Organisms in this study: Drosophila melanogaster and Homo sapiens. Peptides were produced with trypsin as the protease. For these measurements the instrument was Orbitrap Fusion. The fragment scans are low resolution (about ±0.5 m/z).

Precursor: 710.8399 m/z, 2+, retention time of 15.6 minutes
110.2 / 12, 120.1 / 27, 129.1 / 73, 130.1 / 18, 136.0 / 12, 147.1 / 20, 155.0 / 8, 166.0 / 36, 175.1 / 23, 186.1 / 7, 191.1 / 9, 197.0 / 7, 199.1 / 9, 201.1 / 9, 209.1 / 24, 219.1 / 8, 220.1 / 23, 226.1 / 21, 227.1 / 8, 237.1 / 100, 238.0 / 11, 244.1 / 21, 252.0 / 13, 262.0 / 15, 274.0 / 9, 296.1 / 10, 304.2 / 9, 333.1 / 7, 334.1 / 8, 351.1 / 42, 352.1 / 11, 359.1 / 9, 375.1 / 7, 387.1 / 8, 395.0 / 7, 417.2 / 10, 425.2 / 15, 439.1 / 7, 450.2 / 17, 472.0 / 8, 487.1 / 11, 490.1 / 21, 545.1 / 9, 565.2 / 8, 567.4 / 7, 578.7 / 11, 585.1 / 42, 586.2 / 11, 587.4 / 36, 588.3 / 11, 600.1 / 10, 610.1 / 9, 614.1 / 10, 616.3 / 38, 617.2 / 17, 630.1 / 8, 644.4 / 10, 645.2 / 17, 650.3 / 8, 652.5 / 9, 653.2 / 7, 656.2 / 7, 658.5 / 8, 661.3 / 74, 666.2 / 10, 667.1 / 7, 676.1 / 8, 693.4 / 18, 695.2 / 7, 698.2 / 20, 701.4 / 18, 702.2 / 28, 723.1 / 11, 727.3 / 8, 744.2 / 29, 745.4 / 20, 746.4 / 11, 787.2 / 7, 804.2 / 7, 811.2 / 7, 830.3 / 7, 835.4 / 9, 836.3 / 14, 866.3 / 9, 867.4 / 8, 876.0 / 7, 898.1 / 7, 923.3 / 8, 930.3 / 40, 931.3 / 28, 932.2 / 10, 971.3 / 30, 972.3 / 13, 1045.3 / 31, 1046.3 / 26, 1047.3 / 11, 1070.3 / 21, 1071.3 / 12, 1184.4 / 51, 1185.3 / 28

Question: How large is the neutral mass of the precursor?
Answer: The expression (m/z − 1.00728) × 2 evaluates to 1419.665 Da.

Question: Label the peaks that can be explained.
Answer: 147.1: y1 +K | 262.0: y2 +D | 425.2: y3 +Y | 585.1: y4 +C(cam) | 698.2: y5 +I | 811.2: y6 +L | 971.3: y7 +C(cam) | 1070.3: y8 +V | 1184.4: y9 +N | 661.3: y10++ +H | 237.1: b2 +VH | 351.1: b3 +N | 450.2: b4 +V | 610.1: b5 +C(cam) | 836.3: b7 +LI | 219.1: b2-H2O | 333.1: b3-H2O | 209.1: a2 | 695.2: a6 | 136.0: Imm-Y | 352.1: b3 M+1 | 586.2: y4 M+1 | 972.3: y7 M+1 | 1071.3: y8 M+1 | 1185.3: y9 M+1

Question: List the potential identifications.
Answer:
- VHNVC(cam)LIC(cam)YDK	confident, 99%